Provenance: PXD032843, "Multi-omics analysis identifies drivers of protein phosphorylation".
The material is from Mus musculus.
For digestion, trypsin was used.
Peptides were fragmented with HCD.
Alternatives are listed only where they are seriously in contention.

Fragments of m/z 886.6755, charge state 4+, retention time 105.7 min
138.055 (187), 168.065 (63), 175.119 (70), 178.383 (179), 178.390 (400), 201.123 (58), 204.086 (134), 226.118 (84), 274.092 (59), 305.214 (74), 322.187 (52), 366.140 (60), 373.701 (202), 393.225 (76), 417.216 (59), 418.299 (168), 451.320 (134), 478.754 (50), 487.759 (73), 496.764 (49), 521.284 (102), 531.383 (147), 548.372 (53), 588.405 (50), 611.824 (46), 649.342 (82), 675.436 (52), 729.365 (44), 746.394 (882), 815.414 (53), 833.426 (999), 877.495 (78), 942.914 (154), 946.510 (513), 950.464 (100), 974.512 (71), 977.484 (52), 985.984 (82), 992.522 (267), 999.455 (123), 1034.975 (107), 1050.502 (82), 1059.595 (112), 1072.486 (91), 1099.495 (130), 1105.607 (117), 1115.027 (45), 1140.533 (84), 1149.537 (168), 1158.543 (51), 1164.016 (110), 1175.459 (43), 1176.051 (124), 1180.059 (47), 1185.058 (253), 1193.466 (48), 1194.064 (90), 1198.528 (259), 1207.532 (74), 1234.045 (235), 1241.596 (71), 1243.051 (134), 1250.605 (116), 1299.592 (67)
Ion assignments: 175.119 [y1] | 322.187 [y2] | 393.225 [y3] | 521.284 [y4] | 649.342 [y5] | 746.394 [y6] | 373.701 [y6++] | 833.426 [y7] | 417.216 [y7++] | 946.510 [y8] | 1059.595 [y9] | 418.299 [b1] | 531.383 [b2] | 588.405 [b3] | 675.436 [b4] | 877.495 [b6] | 992.522 [b7] | 1105.607 [b8] | 942.914 [b15++] | 999.455 [b16++] | 1034.975 [b17++] | 1099.495 [b18++] | 1164.016 [b19++] | 1207.532 [b20++] | 1243.051 [b21++] | 1299.592 [b22++] | 729.365 [y6-NH3] | 815.414 [y7-H2O] | 974.512 [b7-H2O] | 950.464 [b16-H3PO4++] | 985.984 [b17-H3PO4++] | 1050.502 [b18-H3PO4++] | 1115.027 [b19-H3PO4++] | 1158.543 [b20-H3PO4++] | 1198.528 [b20-H2O++] | 1194.064 [b21-H3PO4++] | 1234.045 [b21-H2O++] | 1250.605 [b22-H3PO4++] | 201.123 [int(LS)] | 226.118 [int(PQ)] | 305.214 [tag ion]
Suggested sequence: (+304.21)-LLGSSDDLSS(+79.97)DSEGHIAEESALLSPQQAFR, 35%; or (+304.21)-LLGSSDDLSSDS(+79.97)EGHIAEESALLSPQQAFR, 30%; or (+304.21)-LLGSSDDLS(+79.97)SDSEGHIAEESALLSPQQAFR, 25%
These differ only in where the modification sits.
Observed mass: 3542.673 Da